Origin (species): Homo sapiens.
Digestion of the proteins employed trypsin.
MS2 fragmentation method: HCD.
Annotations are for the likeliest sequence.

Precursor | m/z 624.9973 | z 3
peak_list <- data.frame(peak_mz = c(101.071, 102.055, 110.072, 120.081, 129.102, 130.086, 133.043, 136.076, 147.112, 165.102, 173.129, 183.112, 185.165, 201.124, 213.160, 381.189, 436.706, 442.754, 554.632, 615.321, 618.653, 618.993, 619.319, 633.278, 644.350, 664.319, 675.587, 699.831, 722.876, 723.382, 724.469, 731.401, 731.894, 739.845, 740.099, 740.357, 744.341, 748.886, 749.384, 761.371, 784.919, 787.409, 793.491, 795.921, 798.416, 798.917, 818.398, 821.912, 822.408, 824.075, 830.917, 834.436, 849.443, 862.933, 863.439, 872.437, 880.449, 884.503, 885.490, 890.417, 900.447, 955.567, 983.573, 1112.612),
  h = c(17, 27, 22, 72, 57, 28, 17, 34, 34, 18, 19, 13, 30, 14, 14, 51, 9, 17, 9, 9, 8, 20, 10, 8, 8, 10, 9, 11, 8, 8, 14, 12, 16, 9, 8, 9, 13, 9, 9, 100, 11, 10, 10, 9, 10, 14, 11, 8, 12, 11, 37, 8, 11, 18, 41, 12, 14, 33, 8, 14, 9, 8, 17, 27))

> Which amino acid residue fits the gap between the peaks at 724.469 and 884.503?
gap=160.034; residue=cysteine (C) with carbamidomethylation; residue mass=160.031

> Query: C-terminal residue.
Lysine, symbol K.

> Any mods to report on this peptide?
Yes, namely carbamidomethylation on C7 and carbamidomethylation on C12.

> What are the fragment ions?
- 102.055: E immonium
- 129.102: y1-H2O
- 130.086: y1-NH3
- 133.043: C(cam) immonium
- 147.112: y1
- 185.165: a2
- 213.160: b2
- 381.189: y6^2+
- 436.706: y7-H2O^2+
- 442.754: b7^2+
- 618.993: precursor-H2O^3+
- 619.319: precursor-NH3^3+
- 664.319: y5
- 724.469: b6
- 744.341: y6-NH3
- 761.371: y6
- 821.912: y13-H2O^2+
- 822.408: y13-NH3^2+
- 830.917: y13^2+
- 880.449: y14^2+
- 884.503: b7
- 890.417: y7
- 983.573: b8
- 1112.612: b9

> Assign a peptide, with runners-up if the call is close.
IVLRLEC(+57.02)VEPNC(+57.02)RSK (0.99)

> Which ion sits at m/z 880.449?
The ion y14^2+ gives the peak at m/z 880.449; it corresponds to the last 14 residues (VLRLECVEPNCRSK), charge 2+.